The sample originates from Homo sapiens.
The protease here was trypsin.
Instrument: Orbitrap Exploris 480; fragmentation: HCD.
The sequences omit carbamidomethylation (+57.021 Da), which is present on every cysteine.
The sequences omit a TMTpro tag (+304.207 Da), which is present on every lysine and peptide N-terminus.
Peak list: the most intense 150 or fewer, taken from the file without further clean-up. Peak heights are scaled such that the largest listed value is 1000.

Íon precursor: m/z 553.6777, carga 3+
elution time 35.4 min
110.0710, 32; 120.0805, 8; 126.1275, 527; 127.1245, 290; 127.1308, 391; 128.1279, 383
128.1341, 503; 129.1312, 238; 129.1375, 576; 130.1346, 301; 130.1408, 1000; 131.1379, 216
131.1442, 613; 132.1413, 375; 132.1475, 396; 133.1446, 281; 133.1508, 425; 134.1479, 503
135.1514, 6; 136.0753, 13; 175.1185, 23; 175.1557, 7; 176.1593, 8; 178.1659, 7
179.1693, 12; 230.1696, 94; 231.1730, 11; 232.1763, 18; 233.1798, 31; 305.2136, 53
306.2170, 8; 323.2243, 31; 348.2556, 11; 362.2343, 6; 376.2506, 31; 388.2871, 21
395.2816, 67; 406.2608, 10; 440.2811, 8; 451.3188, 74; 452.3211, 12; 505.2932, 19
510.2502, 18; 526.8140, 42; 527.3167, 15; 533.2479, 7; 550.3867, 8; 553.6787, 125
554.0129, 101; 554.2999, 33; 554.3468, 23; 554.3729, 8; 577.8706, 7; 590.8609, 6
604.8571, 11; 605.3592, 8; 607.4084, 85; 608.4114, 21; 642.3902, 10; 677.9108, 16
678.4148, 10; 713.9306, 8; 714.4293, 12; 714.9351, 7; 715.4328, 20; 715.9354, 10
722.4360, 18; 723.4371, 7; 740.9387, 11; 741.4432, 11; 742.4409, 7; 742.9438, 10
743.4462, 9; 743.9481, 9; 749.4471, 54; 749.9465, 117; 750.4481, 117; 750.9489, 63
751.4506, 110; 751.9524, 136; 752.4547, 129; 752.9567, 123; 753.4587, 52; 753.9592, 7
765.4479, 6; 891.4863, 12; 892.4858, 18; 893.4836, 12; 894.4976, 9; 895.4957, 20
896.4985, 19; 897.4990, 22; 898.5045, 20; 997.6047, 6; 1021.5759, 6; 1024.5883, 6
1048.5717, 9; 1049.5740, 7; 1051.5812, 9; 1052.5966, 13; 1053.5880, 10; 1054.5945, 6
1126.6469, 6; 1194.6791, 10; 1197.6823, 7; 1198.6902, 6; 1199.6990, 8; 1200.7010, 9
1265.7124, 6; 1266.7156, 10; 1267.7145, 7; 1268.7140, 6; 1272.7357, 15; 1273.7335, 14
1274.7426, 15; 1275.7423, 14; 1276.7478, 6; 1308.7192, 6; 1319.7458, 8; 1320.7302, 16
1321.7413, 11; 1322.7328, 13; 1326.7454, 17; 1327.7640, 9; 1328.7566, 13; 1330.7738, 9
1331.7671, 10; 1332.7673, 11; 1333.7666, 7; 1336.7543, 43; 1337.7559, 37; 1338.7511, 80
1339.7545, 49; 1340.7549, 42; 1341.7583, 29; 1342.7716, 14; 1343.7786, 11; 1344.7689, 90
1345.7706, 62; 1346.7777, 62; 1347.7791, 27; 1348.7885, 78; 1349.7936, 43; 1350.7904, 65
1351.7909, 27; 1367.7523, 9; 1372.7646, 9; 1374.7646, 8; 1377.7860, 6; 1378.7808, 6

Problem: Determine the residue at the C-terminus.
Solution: Lysine (K).

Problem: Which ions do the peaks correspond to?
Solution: 451.32 y1, 550.39 y2, 607.41 y3, 722.44 y4, 577.87 y5^2+, 642.39 y6^2+, 376.25 b1, 505.29 b2, 526.81 b4^2+, 604.86 b6^2+, 348.26 a1, 553.68 parent^3+, 305.21 whole tag, 126.13 reporter ion, 127.12 reporter ion, 127.13 reporter ion, 128.13 reporter ion, 128.13 reporter ion, 129.13 reporter ion, 129.14 reporter ion, 130.13 reporter ion, 130.14 reporter ion, 131.14 reporter ion, 131.14 reporter ion, 132.14 reporter ion, 132.15 reporter ion, 133.14 reporter ion, 133.15 reporter ion, 134.15 reporter ion, 135.15 reporter ion, 306.22 whole tag isotope, 452.32 y1 isotope, 527.32 b4^2+ isotope, 554.01 parent^3+ isotope, 554.35 parent^3+ 2nd isotope, 605.36 b6^2+ isotope, 608.41 y3 isotope, 723.44 y4 isotope

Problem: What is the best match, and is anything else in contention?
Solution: AEKN(deam)GVK, 99%

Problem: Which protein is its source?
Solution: Phosphoglycerate kinase 1 (PGK1, P00558), residues 273 to 279.

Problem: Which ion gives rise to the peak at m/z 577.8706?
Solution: Ion y5^2+ is the peak at m/z 577.8706: the last 5 residues (KNGVK), charge 2+.

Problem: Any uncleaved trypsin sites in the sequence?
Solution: After K3; 1 in total.

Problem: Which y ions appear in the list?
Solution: y1, y2, y3, y4, y5 and y6.